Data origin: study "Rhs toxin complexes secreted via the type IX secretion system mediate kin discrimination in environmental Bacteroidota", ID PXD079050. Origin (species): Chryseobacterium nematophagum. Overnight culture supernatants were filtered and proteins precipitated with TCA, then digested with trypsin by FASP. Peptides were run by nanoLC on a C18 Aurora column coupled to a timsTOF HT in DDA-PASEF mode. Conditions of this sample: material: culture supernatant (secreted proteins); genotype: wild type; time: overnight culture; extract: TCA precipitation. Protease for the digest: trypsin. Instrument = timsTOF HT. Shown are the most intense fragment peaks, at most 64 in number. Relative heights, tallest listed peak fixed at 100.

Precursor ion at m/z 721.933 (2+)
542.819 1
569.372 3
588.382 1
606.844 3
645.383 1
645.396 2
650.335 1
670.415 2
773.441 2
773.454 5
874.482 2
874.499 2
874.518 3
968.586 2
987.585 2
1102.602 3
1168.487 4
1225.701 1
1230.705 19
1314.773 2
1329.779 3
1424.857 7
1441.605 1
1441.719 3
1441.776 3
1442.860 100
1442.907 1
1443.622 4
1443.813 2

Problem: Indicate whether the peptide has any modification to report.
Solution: No, there is none to report.

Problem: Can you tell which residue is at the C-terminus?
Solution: That is lysine (K).

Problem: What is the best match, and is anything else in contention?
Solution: LVKDLTGAGLKEAK - 99%

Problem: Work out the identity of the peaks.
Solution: b5 at 569.372 | y5 at 588.382 | y12-H2O++ at 606.844 | y6 at 645.396 | b6 at 670.415 | y8 at 773.454 | y9 at 874.499 | b10 at 968.586 | y10 at 987.585 | y11 at 1102.602 | b12 at 1225.701 | y12 at 1230.705 | y13 at 1329.779 | precursor at 1442.860

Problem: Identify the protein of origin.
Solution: Large ribosomal subunit protein bL12 (rplL, A0A3M7L5P5), residues 73 to 86.

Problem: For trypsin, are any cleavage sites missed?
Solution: Cleavage did not occur after K3 and K11; the total is 2.